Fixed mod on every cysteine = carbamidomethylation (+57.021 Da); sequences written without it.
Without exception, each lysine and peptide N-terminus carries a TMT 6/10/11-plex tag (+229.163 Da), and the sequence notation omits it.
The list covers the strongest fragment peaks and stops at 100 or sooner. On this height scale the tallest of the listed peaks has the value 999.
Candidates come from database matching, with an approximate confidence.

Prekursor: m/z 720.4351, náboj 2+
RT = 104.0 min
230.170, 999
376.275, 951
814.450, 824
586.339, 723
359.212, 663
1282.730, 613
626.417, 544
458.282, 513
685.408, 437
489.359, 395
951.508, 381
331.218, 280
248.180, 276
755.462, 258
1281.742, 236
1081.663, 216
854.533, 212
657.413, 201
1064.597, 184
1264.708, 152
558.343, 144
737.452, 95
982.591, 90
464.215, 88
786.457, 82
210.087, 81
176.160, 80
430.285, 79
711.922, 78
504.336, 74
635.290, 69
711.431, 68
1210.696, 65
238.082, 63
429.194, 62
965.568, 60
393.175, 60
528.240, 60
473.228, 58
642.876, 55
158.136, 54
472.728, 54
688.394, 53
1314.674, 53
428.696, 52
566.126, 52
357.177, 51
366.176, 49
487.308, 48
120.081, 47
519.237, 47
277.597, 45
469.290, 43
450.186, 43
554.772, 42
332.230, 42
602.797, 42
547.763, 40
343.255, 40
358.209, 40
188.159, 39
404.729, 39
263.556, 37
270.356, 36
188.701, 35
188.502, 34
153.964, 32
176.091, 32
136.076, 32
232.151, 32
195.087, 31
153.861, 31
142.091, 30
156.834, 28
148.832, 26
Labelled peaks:
376.275,y1
489.359,y2
626.417,y3
755.462,y4
854.533,y5
982.591,y6
1081.663,y7
359.212,b1
458.282,b2
586.339,b3
685.408,b4
814.450,b5
951.508,b6
1064.597,b7
737.452,y4-H2O
965.568,y6-NH3
331.218,a1
430.285,a2
558.343,a3
657.413,a4
786.457,a5
711.431,precursor-H2O^2
711.922,precursor-NH3^2
357.177,int QVE
366.176,int VEH
230.170,whole tag
Plausible peptides:
* EVQVEHIK	0.99
Mods: only the fixed ones
Bonds covered: 7 of 7
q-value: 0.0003
Protein's organism: Homo sapiens
Order taken from the database: none

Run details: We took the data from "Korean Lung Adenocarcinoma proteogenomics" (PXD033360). Sample organism: Homo sapiens. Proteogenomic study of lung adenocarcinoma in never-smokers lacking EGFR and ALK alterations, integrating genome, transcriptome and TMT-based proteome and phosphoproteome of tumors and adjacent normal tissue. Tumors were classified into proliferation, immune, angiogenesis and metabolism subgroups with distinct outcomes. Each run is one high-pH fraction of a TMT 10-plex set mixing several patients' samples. Experimental condition: material: lung tissue; clinical group: never-smoker lung adenocarcinoma without EGFR or ALK alteration; extract: tryptic peptides, high-pH reversed-phase fraction, global proteome; fraction: 8. The enzyme used for digestion was trypsin. These are HCD spectra acquired on Q Exactive.